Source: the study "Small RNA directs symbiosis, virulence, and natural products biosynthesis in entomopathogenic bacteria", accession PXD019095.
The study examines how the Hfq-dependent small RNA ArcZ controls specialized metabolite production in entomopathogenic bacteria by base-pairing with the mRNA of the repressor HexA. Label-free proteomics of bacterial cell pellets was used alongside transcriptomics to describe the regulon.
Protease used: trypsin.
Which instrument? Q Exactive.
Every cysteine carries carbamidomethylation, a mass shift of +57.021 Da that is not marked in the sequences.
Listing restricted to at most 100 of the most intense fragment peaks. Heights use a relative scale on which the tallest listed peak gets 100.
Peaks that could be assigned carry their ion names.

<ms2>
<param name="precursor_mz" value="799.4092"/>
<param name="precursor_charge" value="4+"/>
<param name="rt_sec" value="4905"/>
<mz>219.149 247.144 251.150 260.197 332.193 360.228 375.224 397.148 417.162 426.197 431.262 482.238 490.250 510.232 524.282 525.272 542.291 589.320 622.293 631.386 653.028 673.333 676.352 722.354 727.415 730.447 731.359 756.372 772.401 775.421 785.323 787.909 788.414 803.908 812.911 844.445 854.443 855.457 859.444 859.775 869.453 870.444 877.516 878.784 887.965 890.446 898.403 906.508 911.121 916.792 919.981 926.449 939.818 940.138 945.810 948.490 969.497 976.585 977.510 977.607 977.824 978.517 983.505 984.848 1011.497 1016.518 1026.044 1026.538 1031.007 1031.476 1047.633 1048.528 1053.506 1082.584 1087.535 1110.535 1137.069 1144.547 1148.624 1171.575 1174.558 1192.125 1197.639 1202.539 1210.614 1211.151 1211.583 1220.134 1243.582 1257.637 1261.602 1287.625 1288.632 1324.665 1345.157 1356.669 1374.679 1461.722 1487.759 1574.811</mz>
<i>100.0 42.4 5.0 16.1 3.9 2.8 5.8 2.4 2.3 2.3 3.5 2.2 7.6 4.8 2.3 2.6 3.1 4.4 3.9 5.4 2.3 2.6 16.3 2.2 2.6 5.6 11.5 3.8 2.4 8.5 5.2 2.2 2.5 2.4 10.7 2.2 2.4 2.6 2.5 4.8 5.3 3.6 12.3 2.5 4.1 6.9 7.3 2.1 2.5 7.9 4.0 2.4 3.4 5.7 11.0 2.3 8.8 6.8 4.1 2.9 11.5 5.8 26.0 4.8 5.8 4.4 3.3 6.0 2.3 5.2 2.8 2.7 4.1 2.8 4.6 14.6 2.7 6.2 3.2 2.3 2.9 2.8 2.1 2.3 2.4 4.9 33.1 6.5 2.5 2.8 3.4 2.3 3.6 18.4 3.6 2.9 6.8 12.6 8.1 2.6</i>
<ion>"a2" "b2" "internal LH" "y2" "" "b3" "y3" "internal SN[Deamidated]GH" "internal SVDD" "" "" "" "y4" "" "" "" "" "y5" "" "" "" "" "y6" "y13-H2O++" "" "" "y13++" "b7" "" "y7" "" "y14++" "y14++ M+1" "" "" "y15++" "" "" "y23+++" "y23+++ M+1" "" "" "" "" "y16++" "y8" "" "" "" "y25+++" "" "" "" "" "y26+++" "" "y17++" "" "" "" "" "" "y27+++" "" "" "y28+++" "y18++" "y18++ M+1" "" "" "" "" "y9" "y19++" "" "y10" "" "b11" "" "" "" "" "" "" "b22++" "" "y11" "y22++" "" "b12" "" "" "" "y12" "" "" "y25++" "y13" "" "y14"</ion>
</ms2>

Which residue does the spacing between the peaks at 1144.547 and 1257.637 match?
It works out to 113.090, which fits leucine or isoleucine (L/I) (residue mass 113.084).

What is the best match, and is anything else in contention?
1. FVLSN[Deamidated]GHGSMLIYSLLHLTGYDVSVDDLK, high, 95%

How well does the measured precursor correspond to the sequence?
The computed m/z is 799.4074; the error is therefore +2.2 ppm.